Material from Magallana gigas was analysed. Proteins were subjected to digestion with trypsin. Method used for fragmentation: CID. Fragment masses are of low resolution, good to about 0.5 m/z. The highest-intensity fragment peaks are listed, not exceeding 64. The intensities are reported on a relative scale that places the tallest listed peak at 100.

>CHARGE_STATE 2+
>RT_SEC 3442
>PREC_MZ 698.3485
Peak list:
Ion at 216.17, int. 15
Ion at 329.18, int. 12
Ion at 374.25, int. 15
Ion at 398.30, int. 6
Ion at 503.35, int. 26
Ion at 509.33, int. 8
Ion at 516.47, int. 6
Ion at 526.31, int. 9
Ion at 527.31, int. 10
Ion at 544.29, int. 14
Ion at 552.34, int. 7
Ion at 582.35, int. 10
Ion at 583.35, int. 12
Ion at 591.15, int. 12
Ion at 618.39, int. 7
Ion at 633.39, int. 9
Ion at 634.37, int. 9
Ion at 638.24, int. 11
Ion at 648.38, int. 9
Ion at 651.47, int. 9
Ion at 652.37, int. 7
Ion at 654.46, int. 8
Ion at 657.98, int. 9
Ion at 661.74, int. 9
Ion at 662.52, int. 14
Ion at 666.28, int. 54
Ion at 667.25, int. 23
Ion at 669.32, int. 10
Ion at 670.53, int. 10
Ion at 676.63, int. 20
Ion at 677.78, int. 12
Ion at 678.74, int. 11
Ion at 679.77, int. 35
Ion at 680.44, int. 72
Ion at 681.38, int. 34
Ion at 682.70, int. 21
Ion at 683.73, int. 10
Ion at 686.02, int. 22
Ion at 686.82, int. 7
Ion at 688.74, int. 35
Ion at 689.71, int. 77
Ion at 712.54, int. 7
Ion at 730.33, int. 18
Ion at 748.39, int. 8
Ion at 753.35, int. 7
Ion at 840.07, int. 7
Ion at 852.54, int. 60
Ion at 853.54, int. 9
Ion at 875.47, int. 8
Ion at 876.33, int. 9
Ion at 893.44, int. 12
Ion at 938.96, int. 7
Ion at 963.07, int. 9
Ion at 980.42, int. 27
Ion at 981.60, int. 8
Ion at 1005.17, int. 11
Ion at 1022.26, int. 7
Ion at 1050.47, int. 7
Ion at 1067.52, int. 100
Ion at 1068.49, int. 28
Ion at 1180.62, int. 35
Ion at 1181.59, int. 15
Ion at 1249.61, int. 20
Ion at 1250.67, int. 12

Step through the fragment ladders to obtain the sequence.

The precursor ion at m/z 698.3485 carries charge 2+, so its neutral mass is 1394.682 Da.

The y series is read from the C-terminus and starts from water plus a proton (19.018):
y ion 374.25: +355.23 = residues not identified by this step
y ion 503.35: +129.10 = E
y ion 666.28: +162.93 = Y
y ion 852.54: +186.26 = W
y ion 980.42: +127.88 = K/Q
y ion 1067.52: +87.10 = S
y ion 1180.62: +113.10 = L/I
Last y ion to MH+: 215.07 = tentatively K/Q + S, or N + T, order unknown

Here is the b series, read from the N-terminus and starting from a proton (1.007):
b2 216.17: +215.16 = tentatively K/Q + S, or N + T, order unknown
b3 329.18: +113.01 = L/I
b5 544.29: +215.11 = tentatively K/Q + S, or N + T, order unknown
b6 730.33: +186.04 = W
b7 893.44: +163.11 = Y
b ion 1249.61: +356.17 = residues not identified by this step
Gap from the last b ion to MH+ - H2O: 128.07 = K/Q

The complement of y 374.25 lies 227.16 from b 1249.61: tentatively A + R, or K/Q + V, or L/I + N, order unknown

These steps get as far as <215.16>LS(K/Q)WYE<227.16>(K/Q), leaving the gaps open. Leu and Ile weigh the same, so both are written L.

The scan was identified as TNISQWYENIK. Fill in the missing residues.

The gap of 215.16 is TN, calculated 215.091.
The gap of 227.16 is NI, calculated 227.127.
Total: 1394.683 Da calculated, 1394.682 Da from the precursor.

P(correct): 0.99
Fragment ions:
216.17,b2
329.18,b3
374.25,y3
398.30,b4-H2O
503.35,y4
526.31,b5-H2O
527.31,b5-NH3
544.29,b5
666.28,y5
667.25,y5 iso1
689.71,prec-H2O++
712.54,b6-H2O
730.33,b6
852.54,y6
853.54,y6 iso1
875.47,b7-H2O
876.33,b7-NH3
893.44,b7
980.42,y7
981.60,y7 iso1
1050.47,y8-NH3
1067.52,y8
1068.49,y8 iso1
1180.62,y9
1181.59,y9 iso1
1249.61,b10
1250.67,b10 iso1